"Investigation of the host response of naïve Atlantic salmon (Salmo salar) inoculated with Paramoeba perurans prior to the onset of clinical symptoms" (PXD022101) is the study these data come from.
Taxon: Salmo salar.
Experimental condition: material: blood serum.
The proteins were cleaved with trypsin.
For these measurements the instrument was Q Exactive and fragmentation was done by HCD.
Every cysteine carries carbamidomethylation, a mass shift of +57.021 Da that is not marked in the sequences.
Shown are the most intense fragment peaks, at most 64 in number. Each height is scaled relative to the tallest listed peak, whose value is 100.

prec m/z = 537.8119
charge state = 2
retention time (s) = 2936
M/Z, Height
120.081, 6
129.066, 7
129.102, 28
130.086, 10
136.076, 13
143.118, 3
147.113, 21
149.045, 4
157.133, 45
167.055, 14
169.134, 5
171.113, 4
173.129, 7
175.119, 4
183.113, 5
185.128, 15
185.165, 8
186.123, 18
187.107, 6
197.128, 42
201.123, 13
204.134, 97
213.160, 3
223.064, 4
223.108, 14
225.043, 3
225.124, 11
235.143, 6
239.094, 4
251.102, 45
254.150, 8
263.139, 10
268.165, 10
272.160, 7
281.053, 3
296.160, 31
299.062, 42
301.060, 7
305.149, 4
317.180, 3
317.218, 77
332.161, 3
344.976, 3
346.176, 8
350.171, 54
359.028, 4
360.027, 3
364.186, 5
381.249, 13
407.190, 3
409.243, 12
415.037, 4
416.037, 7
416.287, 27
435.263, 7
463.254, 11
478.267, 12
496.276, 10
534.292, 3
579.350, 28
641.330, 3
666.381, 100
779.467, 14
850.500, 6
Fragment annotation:
147.11: y1 +K
204.13: y2 +G
317.22: y3 +I
416.29: y4 +V
579.35: y5 +Y
666.38: y6 +S
779.47: y7 +L
850.50: y8 +A
225.12: b2 +[Gln->pyro-Glu]-QI
296.16: b3 +A
409.24: b4 +L
496.28: b5 +S
129.10: y1-H2O
130.09: y1-NH3
186.12: y2-H2O
187.11: y2-NH3
478.27: b5-H2O
641.33: b6-H2O
197.13: a2
268.17: a3
381.25: a4
143.12: int IG-CO
157.13: int IA-CO
171.11: int IG
173.13: int LS-CO
183.11: int LS-H2O
185.13: int IA
185.17: int VI-CO
201.12: int LS
213.16: int VI
223.11: int SY-CO
235.14: int YV-CO
251.10: int SY
254.15: int ALS-H2O
263.14: int YV
272.16: int ALS
332.16: int SYV-H2O
346.18: int LSY-H2O
350.17: int SYV
364.19: int LSY
463.25: int LSYV
136.08: imm Y
Best match: [Gln->pyro-Glu]-QIALSYVIGK
Posterior probability: 0.99
Close rivals: n/a
Modifications: cyclisation to pyroglutamate on the N-terminus
Calculated mass: 1073.6121 Da
Mass error: -2.6 ppm
Cleavages seen: 8 of 9
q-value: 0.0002
Protein: Alpha-2-macroglobulin isoform X1 (LOC106612536, A0ABM3FAW8)
Protein positions: 349-358
Order not shown by the fragments: Q1-I2